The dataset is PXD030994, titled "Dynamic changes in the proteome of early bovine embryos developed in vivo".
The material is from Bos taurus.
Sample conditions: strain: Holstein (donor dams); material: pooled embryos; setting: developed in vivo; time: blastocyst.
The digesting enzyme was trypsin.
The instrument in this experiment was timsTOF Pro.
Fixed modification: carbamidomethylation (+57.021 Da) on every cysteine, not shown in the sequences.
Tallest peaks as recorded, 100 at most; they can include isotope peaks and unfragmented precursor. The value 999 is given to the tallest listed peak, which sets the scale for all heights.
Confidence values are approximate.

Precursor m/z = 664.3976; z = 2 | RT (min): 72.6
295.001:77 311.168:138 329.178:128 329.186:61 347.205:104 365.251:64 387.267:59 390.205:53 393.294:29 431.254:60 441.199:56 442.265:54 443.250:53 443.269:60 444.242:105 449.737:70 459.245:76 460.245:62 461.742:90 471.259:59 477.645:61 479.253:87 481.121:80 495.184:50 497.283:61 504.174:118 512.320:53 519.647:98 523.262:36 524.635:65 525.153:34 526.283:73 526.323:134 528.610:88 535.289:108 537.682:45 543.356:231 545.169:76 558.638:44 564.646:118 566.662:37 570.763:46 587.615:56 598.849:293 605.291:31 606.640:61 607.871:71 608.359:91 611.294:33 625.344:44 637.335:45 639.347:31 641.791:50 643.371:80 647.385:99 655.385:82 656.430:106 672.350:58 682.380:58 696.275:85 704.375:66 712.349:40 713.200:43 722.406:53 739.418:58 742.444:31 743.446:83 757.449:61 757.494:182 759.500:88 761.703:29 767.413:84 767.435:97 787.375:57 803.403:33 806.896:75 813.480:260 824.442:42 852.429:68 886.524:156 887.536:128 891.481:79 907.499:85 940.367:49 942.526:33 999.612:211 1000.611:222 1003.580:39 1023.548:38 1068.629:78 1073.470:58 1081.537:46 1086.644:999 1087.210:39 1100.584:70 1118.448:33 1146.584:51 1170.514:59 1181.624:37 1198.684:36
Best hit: IQSLETLGVLVR, 99%
Modifications: none; Molecular formula: C59H106N16O18; Calculated monoisotopic mass: 1326.7871 Da; Precursor error: -4.9 ppm; Matched intensity: 40%; Bond coverage: 8 of 11; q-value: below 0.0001; Species: Bos taurus; Residues whose order the peaks leave open: G8-V9, L10-R12
Peaks accounted for: 387.267: y3 | 543.356: y5 | 656.430: y6 | 757.494: y7 | 886.524: y8 | 999.612: y9 | 1086.644: y10 | 607.871: y11^2 | 329.186: b3 | 442.265: b4 | 672.350: b6 | 526.323: y5-17 | 1068.629: y10-18 | 598.849: y11-18^2 | 311.168: b3-18 | 767.435: b7-18 | 824.442: b8-18 | 655.385: p-18^2 | 329.178: int QSL | 1000.611: y9+i